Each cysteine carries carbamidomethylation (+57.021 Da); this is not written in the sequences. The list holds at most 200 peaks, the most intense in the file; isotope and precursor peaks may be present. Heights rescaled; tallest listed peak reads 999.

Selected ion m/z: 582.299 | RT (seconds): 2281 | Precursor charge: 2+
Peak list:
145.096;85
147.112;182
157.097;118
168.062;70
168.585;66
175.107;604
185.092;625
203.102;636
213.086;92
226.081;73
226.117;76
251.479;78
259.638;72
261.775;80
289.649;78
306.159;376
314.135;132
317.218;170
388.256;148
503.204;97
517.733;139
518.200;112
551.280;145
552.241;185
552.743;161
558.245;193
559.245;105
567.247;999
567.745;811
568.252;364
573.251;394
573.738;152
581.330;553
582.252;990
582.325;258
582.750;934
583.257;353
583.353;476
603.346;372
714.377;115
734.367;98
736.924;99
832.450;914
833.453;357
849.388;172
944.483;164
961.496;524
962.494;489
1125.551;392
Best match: TTETQNTAGLK
Est. probability: 99%
Other contenders: none
Mods: none
Molecular formula: C47H82N14O20
Theoretical neutral mass: 1162.5830 Da
Bond coverage: 6 of 10
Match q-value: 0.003
From protein: Large ribosomal subunit protein uL3 (rplC, Q6MJ15)
Species: Bdellovibrio bacteriovorus
Observed mass: 1162.583 Da
Specificity: one end was not made by the enzyme
Order not shown by the fragments: T4-Q5, N6-T7, G9-L10
Fragment matches: 147.112 -> y1; 317.218 -> y3; 388.256 -> y4; 603.346 -> y6; 832.450 -> y8; 961.496 -> y9; 203.102 -> b2; 714.377 -> y7-NH3; 185.092 -> b2-H2O; 314.135 -> b3-H2O; 175.107 -> a2; 833.453 -> y8 isotope; 962.494 -> y9 isotope

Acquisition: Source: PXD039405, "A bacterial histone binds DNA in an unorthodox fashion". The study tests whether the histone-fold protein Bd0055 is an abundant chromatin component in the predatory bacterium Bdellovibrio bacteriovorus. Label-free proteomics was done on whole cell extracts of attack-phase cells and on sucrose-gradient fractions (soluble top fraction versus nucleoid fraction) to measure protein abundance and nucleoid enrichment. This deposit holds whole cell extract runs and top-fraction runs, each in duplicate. Experimental condition: organism: Bdellovibrio bacteriovorus; material: cells; extract: whole cell extract; method: Q Exactive, HCD, 120 min gradient. The digestion used trypsin. Fragmentation method: HCD.